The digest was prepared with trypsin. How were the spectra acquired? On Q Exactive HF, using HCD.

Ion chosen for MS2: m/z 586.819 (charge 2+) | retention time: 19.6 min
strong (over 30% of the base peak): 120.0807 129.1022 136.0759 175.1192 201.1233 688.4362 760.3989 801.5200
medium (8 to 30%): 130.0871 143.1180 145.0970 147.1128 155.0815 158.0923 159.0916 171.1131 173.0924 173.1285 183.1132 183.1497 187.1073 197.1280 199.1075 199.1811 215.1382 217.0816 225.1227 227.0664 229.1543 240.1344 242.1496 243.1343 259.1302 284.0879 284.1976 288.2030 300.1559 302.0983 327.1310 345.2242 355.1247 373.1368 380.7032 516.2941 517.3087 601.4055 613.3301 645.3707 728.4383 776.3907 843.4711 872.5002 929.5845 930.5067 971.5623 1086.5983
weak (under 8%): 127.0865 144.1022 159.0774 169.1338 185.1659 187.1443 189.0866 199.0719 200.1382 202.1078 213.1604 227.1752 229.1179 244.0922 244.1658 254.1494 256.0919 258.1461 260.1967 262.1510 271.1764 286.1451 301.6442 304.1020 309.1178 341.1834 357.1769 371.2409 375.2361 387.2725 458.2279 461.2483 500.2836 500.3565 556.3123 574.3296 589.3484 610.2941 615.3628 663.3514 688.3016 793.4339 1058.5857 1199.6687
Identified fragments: y1 +R 175.12; y3 +PV 371.24; y4 +E 500.28; y5 +Y 663.35; y6 +P 760.40; y6^2 380.70; y8 +GI 930.51; b2 +EL 243.13; b3 +G 300.16; y1-NH3 158.09; b2-H2O 225.12; a2 215.14; int. LGI 284.20; imm Y 136.08
Likeliest peptide: ELGIPYEPVR
How sure: near certain
PTMs: none
Formula: C54H85N13O16
Monoisotopic mass: 1171.6237 Da
Share of listed intensity explained: 21%
Backbone bonds with an ion: 7 of 9
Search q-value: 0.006
Neutral mass: 1171.623 Da